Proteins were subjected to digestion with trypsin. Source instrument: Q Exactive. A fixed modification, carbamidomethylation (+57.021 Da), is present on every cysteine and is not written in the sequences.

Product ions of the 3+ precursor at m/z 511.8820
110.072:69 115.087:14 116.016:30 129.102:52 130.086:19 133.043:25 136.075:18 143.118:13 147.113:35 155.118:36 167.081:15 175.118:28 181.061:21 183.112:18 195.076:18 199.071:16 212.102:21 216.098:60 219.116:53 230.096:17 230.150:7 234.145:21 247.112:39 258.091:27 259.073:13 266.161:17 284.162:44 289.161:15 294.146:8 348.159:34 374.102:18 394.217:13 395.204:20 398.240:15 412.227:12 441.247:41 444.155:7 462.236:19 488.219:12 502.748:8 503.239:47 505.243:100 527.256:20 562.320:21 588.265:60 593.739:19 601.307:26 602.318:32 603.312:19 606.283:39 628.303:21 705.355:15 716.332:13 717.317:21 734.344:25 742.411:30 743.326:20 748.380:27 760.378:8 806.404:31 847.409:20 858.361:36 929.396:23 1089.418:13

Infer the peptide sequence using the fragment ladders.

Precursor m/z 511.8820 at 3+ works out to 1532.624 Da neutral mass.

y ladder as read from the C-terminus, with water plus a proton (19.018) as the base:
y1 147.113: +128.095 = K
y3 412.227: +265.114 = perhaps H + Q (order unknown)
y4 527.256: +115.029 = D
y5 628.303: +101.047 = T
y6 743.326: +115.023 = D
y7 858.361: +115.035 = D
y8 929.396: +71.035 = A
y9 1089.418: +160.022 = C(+57.02)
Whole peptide (MH+) minus the last y ion: 444.21 = residues left unassigned

Reading from the N-terminal end, the b series starts at a proton (1.007):
b2 247.112: +246.105 = perhaps M(+15.99) + V (order unknown)
b3 348.159: +101.047 = T

b 348.159 plus y 1089.418 differs from the neutral mass plus two protons by 97.06 = P

What the steps support is <246.105>TPCADDTD<265.114>K; they leave the rest open.

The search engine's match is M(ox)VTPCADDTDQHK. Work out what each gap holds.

M(ox)V weighs 246.104, for the gap of 246.105.
QH weighs 265.117, for the gap of 265.114.
Peptide mass: 1532.624 Da (calculated).

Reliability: high
Explained peaks:
y1	147.113
y3	412.227
y4	527.256
y5	628.303
y6	743.326
y7	858.361
y8	929.396
y9	1089.418
y10^2	593.739
b2	247.112
b3	348.159
y1-H2O	129.102
y1-NH3	130.086
y2-H2O	266.161
y3-H2O	394.217
y3-NH3	395.204
b2-CH4SO	183.112
b3-CH4SO	284.162
a2	219.116
PCAD internal	444.155
imm(H)	110.072
imm(C(cam))	133.043